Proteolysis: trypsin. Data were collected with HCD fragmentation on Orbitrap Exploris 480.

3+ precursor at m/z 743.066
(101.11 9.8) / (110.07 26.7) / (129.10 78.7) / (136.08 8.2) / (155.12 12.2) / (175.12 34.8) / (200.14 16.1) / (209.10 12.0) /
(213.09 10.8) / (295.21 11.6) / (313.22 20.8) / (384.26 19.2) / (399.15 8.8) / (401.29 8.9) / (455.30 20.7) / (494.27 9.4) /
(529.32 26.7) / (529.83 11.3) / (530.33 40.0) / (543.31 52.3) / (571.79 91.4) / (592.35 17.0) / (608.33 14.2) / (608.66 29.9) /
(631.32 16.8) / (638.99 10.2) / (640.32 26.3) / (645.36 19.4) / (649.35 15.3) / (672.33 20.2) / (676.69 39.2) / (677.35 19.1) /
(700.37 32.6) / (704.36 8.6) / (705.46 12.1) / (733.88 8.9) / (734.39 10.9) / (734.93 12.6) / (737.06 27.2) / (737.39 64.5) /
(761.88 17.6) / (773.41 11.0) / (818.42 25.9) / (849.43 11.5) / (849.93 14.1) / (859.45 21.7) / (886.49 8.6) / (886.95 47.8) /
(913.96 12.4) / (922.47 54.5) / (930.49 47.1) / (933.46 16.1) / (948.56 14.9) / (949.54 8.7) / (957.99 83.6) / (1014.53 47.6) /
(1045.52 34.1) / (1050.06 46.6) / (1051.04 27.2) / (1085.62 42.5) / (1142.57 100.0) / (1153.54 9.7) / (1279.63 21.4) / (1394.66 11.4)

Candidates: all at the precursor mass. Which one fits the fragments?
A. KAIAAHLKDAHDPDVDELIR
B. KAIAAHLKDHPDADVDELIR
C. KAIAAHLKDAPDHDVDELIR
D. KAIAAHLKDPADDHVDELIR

Candidate B. Matched b and y ions per candidate: 23 for A, 30 for B, 23 for C and 22 for D.

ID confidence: 0.99
Assigned peaks:
- y1+ +R, 175.12
- y3+ +LI, 401.29
- y4+ +E, 530.33
- y5+ +D, 645.36
- y7+ +DV, 859.45
- y8+ +A, 930.49
- y9+ +D, 1045.52
- y10+ +P, 1142.57
- y10++, 571.79
- y11+ +H, 1279.63
- y11++, 640.32
- y12+ +D, 1394.66
- y13++ +K, 761.88
- y14++ +L, 818.42
- y15++ +H, 886.95
- y16++ +A, 922.47
- y17++ +A, 957.99
- y17+++, 638.99
- y18++ +I, 1014.53
- y18+++, 676.69
- y19++ +A, 1050.06
- y19+++, 700.37
- b2+ +KA, 200.14
- b3+ +I, 313.22
- b4+ +A, 384.26
- b5+ +A, 455.30
- b6+ +H, 592.35
- b9+ +LKD, 948.56
- b10+ +H, 1085.62
- b10++, 543.31
- b12++ +PD, 649.35
- b16++, 849.43
- b17++ +E, 913.96
- b3-H2O+, 295.21
- b14-NH3++, 733.88
- a1+, 101.11
- precursor-H2O+++, 737.06
- precursor-NH3+++, 737.39
- int AH, 209.10
- int PD, 213.09
- int PDAD, 399.15
- int HLKD, 494.27
- immonium H, 110.07
- b16++ isotope, 849.93